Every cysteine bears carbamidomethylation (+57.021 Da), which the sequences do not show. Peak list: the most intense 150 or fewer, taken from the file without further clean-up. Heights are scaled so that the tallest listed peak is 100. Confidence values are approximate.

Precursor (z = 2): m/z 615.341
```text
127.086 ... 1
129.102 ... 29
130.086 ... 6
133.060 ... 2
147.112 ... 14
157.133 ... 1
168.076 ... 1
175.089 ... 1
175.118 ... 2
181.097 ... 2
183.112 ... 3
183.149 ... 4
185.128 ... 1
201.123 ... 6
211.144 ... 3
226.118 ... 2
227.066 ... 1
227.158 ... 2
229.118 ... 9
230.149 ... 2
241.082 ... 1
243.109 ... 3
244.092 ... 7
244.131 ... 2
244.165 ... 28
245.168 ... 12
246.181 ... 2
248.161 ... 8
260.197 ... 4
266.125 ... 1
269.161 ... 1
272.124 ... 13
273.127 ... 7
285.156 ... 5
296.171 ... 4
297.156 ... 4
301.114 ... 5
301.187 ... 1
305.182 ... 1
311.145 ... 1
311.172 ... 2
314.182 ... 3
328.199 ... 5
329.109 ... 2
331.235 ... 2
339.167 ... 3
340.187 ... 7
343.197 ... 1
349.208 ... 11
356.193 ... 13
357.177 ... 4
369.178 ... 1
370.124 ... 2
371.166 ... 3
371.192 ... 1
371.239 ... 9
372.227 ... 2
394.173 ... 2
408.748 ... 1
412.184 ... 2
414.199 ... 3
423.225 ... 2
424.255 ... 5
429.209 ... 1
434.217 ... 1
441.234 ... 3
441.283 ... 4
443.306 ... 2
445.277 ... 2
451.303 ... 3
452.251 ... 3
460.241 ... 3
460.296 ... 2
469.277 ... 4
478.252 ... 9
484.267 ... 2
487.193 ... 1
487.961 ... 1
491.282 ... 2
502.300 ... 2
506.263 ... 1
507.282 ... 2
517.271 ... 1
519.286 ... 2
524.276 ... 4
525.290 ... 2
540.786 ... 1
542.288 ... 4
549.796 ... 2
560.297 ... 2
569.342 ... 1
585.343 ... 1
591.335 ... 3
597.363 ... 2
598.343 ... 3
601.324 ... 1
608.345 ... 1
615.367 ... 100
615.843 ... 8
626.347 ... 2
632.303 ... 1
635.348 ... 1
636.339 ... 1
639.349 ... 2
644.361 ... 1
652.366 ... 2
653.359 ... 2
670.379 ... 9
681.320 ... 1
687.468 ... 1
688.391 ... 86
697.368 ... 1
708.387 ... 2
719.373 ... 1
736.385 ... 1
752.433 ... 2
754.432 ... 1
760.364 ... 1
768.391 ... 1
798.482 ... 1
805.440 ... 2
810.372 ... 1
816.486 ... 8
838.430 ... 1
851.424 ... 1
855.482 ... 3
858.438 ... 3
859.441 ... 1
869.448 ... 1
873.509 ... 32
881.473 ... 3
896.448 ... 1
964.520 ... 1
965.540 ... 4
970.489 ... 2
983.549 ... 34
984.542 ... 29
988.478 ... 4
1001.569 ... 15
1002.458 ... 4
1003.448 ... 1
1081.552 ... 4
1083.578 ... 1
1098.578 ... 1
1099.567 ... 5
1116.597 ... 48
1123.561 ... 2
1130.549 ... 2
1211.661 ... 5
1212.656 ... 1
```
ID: IDQGKPIETTK [0.99]
Formula: C53H92N14O19
Explained intensity: 51%
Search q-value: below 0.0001
Interpreted peaks:
688.391  y6
1116.597  y10
983.549  y9-H2O
873.509  y8
129.102  y1-H2O
1001.569  y9
147.112  y1
349.208  y3
478.252  y4
670.379  y6-H2O
229.118  b2
816.486  y7
248.161  y2
340.187  int. PIE
244.092  int. DQ
130.086  y1-NH3
201.123  a2
1099.567  y10-NH3
301.114  int. DQG
296.171  y5²⁺
542.288  b5
357.177  b3
524.276  b5-H2O
183.149  int. PI-CO
441.234  b8²⁺
211.144  int. PI
339.167  b3-H2O
460.241  y4-H2O
414.199  b4
314.182  int. QGK
591.335  y5
855.482  y8-H2O
881.473  b8
311.172  b6-H2O²⁺
230.149  y2-H2O
639.349  b6
549.796  y10-H2O²⁺
752.433  b7
429.209  int. DQGK
964.520  b9-H2O
798.482  y7-H2O
1098.578  y10-H2O
1083.578  b10
408.748  y7²⁺

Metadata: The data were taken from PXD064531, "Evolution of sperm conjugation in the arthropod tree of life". Sample conditions: organism: Cuerna striata; material: spermatostyles (pooled from several males); extract: SDS-PAGE gel slice, in-gel tryptic digest; fraction: gel slice 4. Enzymatic digestion was performed using trypsin. What were the spectra measured on? Orbitrap Fusion Lumos.